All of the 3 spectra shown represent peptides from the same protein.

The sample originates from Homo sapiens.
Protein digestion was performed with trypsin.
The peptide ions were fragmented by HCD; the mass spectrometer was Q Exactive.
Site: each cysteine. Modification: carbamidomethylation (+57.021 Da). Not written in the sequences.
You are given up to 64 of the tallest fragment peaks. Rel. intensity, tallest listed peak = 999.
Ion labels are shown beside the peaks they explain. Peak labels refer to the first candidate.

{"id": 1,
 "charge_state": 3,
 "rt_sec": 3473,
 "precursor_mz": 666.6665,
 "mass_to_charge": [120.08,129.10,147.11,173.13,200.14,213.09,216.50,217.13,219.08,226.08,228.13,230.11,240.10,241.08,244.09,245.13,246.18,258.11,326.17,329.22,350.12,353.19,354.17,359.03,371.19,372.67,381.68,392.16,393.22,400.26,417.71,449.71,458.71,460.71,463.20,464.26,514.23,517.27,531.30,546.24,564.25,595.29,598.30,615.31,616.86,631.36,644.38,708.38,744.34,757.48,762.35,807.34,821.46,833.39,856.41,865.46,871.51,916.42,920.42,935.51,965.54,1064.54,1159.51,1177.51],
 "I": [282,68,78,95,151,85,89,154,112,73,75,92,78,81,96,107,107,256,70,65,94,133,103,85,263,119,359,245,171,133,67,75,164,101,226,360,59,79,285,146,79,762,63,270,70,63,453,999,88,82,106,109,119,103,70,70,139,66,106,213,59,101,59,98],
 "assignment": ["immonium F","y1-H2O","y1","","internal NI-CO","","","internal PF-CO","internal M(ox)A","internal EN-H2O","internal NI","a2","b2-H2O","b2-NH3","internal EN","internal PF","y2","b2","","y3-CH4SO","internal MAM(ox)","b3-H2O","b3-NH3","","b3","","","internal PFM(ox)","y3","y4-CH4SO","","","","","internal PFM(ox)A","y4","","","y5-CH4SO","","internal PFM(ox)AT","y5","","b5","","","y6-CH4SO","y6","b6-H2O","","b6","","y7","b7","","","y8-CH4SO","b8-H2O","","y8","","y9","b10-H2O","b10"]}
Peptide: QELPFM(ox)ATENIIMAM(ox)VK [0.99]

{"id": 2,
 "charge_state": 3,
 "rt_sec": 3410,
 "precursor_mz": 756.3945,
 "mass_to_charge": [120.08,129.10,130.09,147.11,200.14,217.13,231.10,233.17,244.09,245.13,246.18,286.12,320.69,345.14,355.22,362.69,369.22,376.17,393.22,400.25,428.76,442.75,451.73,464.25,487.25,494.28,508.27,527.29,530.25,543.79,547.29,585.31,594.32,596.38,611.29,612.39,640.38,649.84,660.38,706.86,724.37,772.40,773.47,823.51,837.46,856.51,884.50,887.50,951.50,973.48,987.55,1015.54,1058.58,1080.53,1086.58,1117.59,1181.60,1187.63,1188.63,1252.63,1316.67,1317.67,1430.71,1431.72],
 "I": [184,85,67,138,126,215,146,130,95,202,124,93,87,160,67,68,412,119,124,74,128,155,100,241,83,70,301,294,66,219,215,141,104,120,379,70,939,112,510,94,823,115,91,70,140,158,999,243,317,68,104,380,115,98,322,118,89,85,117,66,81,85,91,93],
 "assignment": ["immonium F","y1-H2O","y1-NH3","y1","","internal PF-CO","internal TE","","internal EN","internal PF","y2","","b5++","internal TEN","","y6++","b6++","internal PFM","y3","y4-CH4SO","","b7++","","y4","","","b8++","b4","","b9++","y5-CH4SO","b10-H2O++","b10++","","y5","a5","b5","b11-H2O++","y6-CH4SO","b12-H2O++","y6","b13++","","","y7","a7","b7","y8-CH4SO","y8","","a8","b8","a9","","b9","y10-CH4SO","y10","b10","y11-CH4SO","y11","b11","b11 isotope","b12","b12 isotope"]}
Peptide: IRQELPFMATENIIM(ox)AM(ox)VK [0.99]

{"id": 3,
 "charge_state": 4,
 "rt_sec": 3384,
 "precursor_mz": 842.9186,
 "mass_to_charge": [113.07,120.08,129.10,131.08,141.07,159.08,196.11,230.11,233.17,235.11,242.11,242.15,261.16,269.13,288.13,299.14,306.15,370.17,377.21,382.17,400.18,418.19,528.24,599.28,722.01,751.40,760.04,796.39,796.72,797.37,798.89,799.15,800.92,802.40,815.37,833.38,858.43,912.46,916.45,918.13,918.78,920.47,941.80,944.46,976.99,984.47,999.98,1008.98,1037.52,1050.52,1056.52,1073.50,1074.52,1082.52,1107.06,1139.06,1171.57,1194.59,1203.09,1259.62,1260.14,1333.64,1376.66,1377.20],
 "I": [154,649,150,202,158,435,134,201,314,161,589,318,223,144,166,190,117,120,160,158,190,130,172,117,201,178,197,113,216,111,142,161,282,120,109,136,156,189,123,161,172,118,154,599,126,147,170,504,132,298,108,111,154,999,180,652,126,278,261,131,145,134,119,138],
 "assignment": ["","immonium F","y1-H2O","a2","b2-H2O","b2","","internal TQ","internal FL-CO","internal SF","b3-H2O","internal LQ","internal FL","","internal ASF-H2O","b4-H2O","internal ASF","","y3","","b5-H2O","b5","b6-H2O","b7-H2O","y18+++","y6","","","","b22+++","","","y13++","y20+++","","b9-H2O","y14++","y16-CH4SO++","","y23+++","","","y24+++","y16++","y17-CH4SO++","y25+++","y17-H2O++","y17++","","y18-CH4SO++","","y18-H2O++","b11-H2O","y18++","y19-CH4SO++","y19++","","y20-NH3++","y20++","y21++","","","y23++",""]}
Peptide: GTTGTQASFLQLFEGDDHKVEQLDKM(ox)VTEK [0.99]

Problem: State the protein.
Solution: Adenylosuccinate lyase (ADSL, P30566).

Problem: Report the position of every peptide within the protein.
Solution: GTTGTQASFLQLFEGDDHKVEQLDKMVTEK (200-229), IRQELPFMATENIIMAMVK (373-391), QELPFMATENIIMAMVK (375-391).

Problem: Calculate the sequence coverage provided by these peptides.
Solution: In residues: 49 of 484, or 10%.